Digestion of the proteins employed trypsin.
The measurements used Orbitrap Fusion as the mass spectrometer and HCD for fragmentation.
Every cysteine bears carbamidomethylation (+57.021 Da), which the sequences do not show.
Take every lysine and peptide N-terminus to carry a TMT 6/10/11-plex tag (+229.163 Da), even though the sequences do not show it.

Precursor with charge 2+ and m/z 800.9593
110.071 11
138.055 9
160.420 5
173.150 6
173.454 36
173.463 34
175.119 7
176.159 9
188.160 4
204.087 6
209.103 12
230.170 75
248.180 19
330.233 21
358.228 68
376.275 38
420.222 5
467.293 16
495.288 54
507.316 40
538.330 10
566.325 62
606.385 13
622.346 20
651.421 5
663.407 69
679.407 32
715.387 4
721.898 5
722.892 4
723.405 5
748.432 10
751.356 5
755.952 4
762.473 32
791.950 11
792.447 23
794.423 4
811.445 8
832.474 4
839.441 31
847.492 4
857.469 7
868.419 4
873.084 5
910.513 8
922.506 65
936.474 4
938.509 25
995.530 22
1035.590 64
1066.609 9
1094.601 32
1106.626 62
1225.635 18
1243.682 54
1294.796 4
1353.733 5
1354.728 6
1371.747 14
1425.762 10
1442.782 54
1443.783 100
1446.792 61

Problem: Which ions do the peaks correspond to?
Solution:
376.28 → y1 +K
507.32 → y2 +M
606.39 → y3 +V
663.41 → y4 +G
762.47 → y5 +V
922.51 → y6 +C
1035.59 → y7 +L
1106.63 → y8 +A
1243.68 → y9 +H
622.35 → y9^2
358.23 → b1 +Q
495.29 → b2 +H
566.33 → b3 +A
679.41 → b4 +L
839.44 → b5 +C
420.22 → b5^2
938.51 → b6 +V
995.53 → b7 +G
1094.60 → b8 +V
1225.64 → b9 +M
330.23 → a1
467.29 → a2
538.33 → a3
811.45 → a5
910.51 → a6
1066.61 → a8
791.95 → precursor-H2O^2
792.45 → precursor-NH3^2
209.10 → int HA
110.07 → H immonium
230.17 → intact tag

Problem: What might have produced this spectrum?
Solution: QHALCVGVMK [99%]